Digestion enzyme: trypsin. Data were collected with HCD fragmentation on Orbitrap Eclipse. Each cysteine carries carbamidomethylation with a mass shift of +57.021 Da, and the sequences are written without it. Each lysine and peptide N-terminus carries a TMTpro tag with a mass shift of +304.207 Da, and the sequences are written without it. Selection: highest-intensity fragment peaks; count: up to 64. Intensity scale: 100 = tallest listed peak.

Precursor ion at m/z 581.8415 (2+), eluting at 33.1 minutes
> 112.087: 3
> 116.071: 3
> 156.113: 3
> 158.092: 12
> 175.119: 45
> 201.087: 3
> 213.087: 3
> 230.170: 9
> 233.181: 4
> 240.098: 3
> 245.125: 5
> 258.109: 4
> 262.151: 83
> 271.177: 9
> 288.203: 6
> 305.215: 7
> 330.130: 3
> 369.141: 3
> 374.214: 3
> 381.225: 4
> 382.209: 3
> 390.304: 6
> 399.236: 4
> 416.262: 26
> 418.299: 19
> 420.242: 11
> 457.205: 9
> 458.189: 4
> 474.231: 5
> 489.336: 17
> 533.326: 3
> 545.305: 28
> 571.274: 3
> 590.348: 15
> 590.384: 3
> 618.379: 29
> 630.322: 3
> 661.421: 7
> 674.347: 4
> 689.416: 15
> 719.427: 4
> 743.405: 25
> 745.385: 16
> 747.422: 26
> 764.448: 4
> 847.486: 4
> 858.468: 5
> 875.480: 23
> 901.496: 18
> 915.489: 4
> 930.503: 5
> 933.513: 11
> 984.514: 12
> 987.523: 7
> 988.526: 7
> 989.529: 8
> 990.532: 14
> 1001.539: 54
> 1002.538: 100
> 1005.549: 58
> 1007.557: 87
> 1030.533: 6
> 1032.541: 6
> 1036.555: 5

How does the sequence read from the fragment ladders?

Neutral mass 1161.668 Da (precursor m/z 581.8415, 2+).

y series, C-terminal end first, starting from the mass of water plus a proton (19.018):
y1 175.119: +156.101 = R
y2 288.203: +113.084 = L/I
y3 416.262: +128.059 = Q
y4 545.305: +129.043 = E
y5 674.347: +129.042 = E
y6 745.385: +71.038 = A
The whole peptide (MH+) lies 417.29 above the last y ion, matching L/I with the terminal +304.21

b series, read from the N-terminus, starting from a proton (1.007):
b1 418.299: +417.292 = L/I with the terminal +304.21
b2 489.336: +71.037 = A
b3 618.379: +129.043 = E
b4 747.422: +129.043 = E
b5 875.480: +128.058 = Q
Delta (MH+ - H2O - last b): 269.19 = a gap that could be L/I + R

Matched peptide: LAEEQLR. Calculated mass: 1161.668 Da. The ladders do not distinguish L from I.

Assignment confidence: secure
Peaks accounted for:
175.119	y1
288.203	y2
416.262	y3
545.305	y4
674.347	y5
745.385	y6
418.299	b1
489.336	b2
618.379	b3
747.422	b4
875.480	b5
158.092	y1-NH3
271.177	y2-NH3
399.236	y3-NH3
390.304	a1
590.384	a3
719.427	a4
847.486	a5
330.130	internal AEE
458.189	internal AEEQ
112.087	Imm-R-NH3
305.215	tag ion